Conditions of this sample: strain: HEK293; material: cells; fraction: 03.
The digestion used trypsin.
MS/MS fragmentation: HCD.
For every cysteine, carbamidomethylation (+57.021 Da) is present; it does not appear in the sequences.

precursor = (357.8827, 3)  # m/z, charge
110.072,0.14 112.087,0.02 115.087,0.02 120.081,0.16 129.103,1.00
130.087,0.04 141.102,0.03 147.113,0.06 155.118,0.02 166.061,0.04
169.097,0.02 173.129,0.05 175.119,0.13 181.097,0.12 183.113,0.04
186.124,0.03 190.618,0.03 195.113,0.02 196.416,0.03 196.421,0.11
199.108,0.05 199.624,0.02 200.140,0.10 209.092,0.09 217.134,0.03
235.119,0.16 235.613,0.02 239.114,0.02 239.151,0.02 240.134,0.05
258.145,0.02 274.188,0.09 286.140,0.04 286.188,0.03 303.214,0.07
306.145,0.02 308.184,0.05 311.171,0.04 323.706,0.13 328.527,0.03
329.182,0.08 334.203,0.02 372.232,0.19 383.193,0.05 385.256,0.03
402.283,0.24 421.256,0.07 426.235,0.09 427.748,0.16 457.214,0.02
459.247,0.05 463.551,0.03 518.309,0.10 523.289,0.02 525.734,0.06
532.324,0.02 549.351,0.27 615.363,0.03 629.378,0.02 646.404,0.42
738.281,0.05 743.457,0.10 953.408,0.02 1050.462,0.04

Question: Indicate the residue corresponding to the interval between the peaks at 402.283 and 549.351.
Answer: gap=147.068; residue=phenylalanine (F); residue mass=147.068

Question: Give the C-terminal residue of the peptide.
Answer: K, lysine.

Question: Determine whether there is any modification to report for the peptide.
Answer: Negative.

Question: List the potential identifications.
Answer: AKEPPFVRK (99%)

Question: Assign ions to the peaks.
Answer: 112.087 -> imm. R-NH3, 120.081 -> imm. F, 129.103 -> y1-H2O, 130.087 -> y1-NH3, 147.113 -> y1, 183.113 -> b2-NH3, 195.113 -> internal-PP, 200.140 -> b2, 240.134 -> internal-KE-H2O, 258.145 -> internal-KE, 286.188 -> y2-NH3, 303.214 -> y2, 311.171 -> b3-H2O, 323.706 -> y5(2+), 329.182 -> b3, 334.203 -> y8(3+), 372.232 -> y6(2+), 385.256 -> y3-NH3, 402.283 -> y3, 426.235 -> b4, 427.748 -> y7-H2O(2+), 523.289 -> b5, 532.324 -> y4-NH3, 549.351 -> y4, 629.378 -> y5-NH3, 646.404 -> y5, 743.457 -> y6